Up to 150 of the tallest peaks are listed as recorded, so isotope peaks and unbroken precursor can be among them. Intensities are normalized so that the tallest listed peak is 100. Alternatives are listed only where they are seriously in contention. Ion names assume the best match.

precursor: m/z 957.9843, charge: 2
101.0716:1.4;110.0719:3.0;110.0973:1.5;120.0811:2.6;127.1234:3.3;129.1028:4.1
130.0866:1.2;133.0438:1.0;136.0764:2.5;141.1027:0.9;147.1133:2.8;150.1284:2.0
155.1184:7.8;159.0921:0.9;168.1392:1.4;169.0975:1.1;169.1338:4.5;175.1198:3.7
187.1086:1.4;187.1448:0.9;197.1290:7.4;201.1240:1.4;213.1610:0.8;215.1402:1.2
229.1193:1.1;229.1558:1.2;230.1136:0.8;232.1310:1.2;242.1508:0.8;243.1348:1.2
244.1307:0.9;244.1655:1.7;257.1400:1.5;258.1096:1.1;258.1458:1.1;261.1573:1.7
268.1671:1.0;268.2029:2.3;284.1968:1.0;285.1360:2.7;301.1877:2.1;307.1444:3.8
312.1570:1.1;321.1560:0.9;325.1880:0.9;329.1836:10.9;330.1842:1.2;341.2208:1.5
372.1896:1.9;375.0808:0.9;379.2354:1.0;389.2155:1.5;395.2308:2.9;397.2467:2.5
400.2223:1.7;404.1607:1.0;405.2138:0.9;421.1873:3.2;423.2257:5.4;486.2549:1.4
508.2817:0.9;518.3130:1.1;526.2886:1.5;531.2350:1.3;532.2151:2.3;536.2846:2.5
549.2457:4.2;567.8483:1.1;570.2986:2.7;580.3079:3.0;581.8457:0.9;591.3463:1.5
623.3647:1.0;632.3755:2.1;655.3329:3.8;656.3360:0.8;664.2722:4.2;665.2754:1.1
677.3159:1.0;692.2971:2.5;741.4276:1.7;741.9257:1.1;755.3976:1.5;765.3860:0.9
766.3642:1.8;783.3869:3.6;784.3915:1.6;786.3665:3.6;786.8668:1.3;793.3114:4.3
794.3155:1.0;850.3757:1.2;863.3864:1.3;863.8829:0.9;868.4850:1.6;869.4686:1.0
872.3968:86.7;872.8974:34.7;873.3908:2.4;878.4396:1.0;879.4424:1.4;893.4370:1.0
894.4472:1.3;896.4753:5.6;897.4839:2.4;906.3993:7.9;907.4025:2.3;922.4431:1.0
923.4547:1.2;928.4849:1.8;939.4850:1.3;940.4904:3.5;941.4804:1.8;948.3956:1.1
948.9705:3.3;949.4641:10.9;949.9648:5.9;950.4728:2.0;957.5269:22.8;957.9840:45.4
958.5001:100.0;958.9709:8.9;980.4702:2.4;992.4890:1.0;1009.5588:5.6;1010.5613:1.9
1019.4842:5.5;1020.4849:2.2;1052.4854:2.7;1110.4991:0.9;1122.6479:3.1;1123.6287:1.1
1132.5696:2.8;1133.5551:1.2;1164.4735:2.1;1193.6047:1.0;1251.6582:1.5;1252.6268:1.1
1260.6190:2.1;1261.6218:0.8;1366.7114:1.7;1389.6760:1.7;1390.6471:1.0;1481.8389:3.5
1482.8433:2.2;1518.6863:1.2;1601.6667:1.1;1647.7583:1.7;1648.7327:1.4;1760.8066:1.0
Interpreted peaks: 147.1133 -> y1, 307.1444 -> y2, 421.1873 -> y3, 549.2457 -> y4, 664.2722 -> y5, 793.3114 -> y6, 906.3993 -> y7, 1019.4842 -> y8, 1132.5696 -> y9, 1260.6190 -> y10, 1389.6760 -> y11, 1647.7583 -> y13, 155.1184 -> b1, 268.2029 -> b2, 397.2467 -> b3, 526.2886 -> b4, 655.3329 -> b5, 783.3869 -> b6, 896.4753 -> b7, 1009.5588 -> b8, 1122.6479 -> b9, 1366.7114 -> b11, 129.1028 -> y1-H2O, 130.0866 -> y1-NH3, 404.1607 -> y3-NH3, 531.2350 -> y4-H2O, 532.2151 -> y4-NH3, 379.2354 -> b3-H2O, 508.2817 -> b4-H2O, 765.3860 -> b6-H2O, 766.3642 -> b6-NH3, 879.4424 -> b7-NH3, 127.1234 -> a1, 755.3976 -> a6, 868.4850 -> a7, 948.9705 -> p-H2O^2+, 949.4641 -> p-NH3^2+, 957.9840 -> p^2+, 215.1402 -> internal-LE-CO, 230.1136 -> internal-EQ-CO, 242.1508 -> internal-QI, 243.1348 -> internal-LE, 258.1096 -> internal-EQ, 101.0716 -> immonium Q, 133.0438 -> immonium C(cam), 656.3360 -> b5 iso1, 665.2754 -> y5 iso1, 784.3915 -> b6 iso1, 794.3155 -> y6 iso1, 897.4839 -> b7 iso1, 907.4025 -> y7 iso1, 949.9648 -> p-NH3^2+ iso1, 950.4728 -> p-NH3^2+ iso2, 1010.5613 -> b8 iso1, 1020.4849 -> y8 iso1, 1261.6218 -> y10 iso1
Candidates, best first:
1) (+26)-KLEEEQIILEDQNC(cam)K	good
PTMs: an acetaldehyde adduct on the N-terminus and carbamidomethylation on C14
Precursor error: +7.1 ppm
Protein match: Myosin-9 (MYH9, P35579)
Residues whose order the peaks leave open: none

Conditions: This sample is of Homo sapiens origin. The study asks how oncogenic NRAS Q61 mutants are stabilised in melanoma and identifies CK1δ and the deubiquitinase USP46 as regulators. Tandem affinity purification coupled to mass spectrometry was used to find interactors of FLAG-S-tagged NRAS Q61R and USP46, compared with an empty vector control, in melanoma cells. Recorded for this sample: strain: SK-MEL-103; material: cells; treatment: bait: FLAG-S-NRAS Q61R; extract: tandem affinity purification (anti-FLAG then S-protein). Proteolysis was carried out with trypsin. Fragmentation by HCD; spectra measured on Q Exactive.